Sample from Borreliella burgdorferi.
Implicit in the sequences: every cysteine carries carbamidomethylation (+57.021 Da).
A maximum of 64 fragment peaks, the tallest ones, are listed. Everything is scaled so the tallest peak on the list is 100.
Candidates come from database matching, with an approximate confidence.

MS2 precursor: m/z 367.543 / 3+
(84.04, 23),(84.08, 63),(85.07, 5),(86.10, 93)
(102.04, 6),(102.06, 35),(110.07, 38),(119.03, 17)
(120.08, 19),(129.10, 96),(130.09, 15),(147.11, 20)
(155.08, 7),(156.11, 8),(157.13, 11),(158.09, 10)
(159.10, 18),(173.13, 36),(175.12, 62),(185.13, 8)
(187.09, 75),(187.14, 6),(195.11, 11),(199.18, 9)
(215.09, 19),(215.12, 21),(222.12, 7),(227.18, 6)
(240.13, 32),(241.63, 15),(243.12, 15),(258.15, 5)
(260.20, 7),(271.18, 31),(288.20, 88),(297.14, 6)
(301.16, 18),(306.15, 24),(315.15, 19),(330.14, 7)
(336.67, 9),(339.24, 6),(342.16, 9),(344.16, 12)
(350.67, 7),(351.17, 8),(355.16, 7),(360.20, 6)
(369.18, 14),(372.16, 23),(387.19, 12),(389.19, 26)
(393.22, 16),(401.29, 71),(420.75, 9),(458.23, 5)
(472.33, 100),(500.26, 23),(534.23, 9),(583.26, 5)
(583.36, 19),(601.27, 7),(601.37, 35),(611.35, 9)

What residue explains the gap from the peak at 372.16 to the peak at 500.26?
The distance between the peaks is 128.10, which fits the residue mass of lysine (K), 128.09.

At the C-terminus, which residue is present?
Arginine (R)

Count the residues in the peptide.
Peptide length = 9 residues.

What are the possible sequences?
(-18.01)-EIM(+15.99)KAEIIR (probable) / (-18.01)-EIM(+15.99)KEAIIR (outside chance)

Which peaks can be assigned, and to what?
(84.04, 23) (a1),(84.08, 63) (immonium K-NH3),(85.07, 5) (unknown),(86.10, 93) (immonium L/I)
(102.04, 6) (unknown),(102.06, 35) (immonium E),(110.07, 38) (unknown),(119.03, 17) (unknown)
(120.08, 19) (unknown),(129.10, 96) (unknown),(130.09, 15) (unknown),(147.11, 20) (unknown)
(155.08, 7) (unknown),(156.11, 8) (unknown),(157.13, 11) (unknown),(158.09, 10) (y1-NH3)
(159.10, 18) (unknown),(173.13, 36) (unknown),(175.12, 62) (y1),(185.13, 8) (unknown)
(187.09, 75) (unknown),(187.14, 6) (unknown),(195.11, 11) (unknown),(199.18, 9) (unknown)
(215.09, 19) (unknown),(215.12, 21) (unknown),(222.12, 7) (unknown),(227.18, 6) (unknown)
(240.13, 32) (unknown),(241.63, 15) (b4-H2O 2+),(243.12, 15) (unknown),(258.15, 5) (unknown)
(260.20, 7) (unknown),(271.18, 31) (y2-NH3),(288.20, 88) (y2),(297.14, 6) (unknown)
(301.16, 18) (unknown),(306.15, 24) (unknown),(315.15, 19) (unknown),(330.14, 7) (unknown)
(336.67, 9) (unknown),(339.24, 6) (unknown),(342.16, 9) (b6-NH3 2+),(344.16, 12) (a3)
(350.67, 7) (b6 2+),(351.17, 8) (unknown),(355.16, 7) (unknown),(360.20, 6) (unknown)
(369.18, 14) (unknown),(372.16, 23) (b3),(387.19, 12) (unknown),(389.19, 26) (unknown)
(393.22, 16) (unknown),(401.29, 71) (y3),(420.75, 9) (unknown),(458.23, 5) (unknown)
(472.33, 100) (unknown),(500.26, 23) (b4),(534.23, 9) (unknown),(583.26, 5) (unknown)
(583.36, 19) (y5-H2O),(601.27, 7) (unknown),(601.37, 35) (y5),(611.35, 9) (unknown)